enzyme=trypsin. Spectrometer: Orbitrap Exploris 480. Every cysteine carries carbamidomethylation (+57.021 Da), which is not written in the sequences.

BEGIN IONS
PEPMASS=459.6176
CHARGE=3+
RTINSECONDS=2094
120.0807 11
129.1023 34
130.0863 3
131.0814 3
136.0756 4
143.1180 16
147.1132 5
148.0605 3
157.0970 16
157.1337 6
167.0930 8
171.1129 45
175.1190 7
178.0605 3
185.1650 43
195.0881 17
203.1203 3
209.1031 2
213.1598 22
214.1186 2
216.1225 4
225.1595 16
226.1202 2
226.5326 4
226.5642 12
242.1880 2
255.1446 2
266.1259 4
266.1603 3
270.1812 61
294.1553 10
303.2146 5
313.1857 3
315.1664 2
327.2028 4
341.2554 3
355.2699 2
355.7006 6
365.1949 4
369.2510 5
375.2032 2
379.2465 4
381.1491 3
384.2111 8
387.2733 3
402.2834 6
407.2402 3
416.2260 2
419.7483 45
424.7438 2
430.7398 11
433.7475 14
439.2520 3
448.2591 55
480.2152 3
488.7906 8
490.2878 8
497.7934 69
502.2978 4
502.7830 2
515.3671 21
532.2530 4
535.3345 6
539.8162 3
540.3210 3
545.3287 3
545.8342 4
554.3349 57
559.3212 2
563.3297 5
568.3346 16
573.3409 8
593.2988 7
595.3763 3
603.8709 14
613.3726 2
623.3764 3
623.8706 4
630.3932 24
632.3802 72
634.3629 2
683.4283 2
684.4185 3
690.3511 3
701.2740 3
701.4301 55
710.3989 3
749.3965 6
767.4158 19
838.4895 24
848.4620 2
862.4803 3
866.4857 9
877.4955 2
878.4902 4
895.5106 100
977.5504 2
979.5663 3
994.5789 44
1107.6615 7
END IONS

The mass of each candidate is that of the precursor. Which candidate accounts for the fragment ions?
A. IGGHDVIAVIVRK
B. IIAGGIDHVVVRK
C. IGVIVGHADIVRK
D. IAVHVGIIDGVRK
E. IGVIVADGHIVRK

C (IGVIVGHADIVRK). Per candidate, the matched b and y ions number 10 for A, 5 for B, 19 for C, 4 for D and 15 for E.

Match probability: 99%
Marked peaks: {"129.1023": "y1-H2O", "130.0863": "y1-NH3", "143.1180": "a2", "147.1132": "y1", "157.0970": "GV internal", "167.0930": "GH-CO internal", "171.1129": "b2", "185.1650": "VI-CO internal", "195.0881": "GH internal", "209.1031": "HA internal", "213.1598": "VI internal", "242.1880": "a3", "266.1259": "GHA internal", "270.1812": "b3", "294.1553": "VGH internal", "303.2146": "y2", "365.1949": "VGHA internal", "369.2510": "GVIV internal", "381.1491": "GHAD internal", "402.2834": "y3", "407.2402": "IVGH internal", "419.7483": "y7^2+", "439.2520": "y8-H2O^2+", "448.2591": "y8^2+", "488.7906": "y9-H2O^2+", "497.7934": "y9^2+", "515.3671": "y4", "545.3287": "y10-H2O^2+", "545.8342": "y10-H2O^2+ isotope", "554.3349": "y10^2+", "603.8709": "y11^2+", "613.3726": "y5-NH3", "623.3764": "y12-H2O^2+", "623.8706": "y12-NH3^2+", "630.3932": "y5", "632.3802": "y12^2+", "701.4301": "y6", "838.4895": "y7", "862.4803": "b9", "877.4955": "y8-H2O", "878.4902": "y8-NH3", "895.5106": "y8", "977.5504": "y9-NH3", "994.5789": "y9", "1107.6615": "y10"}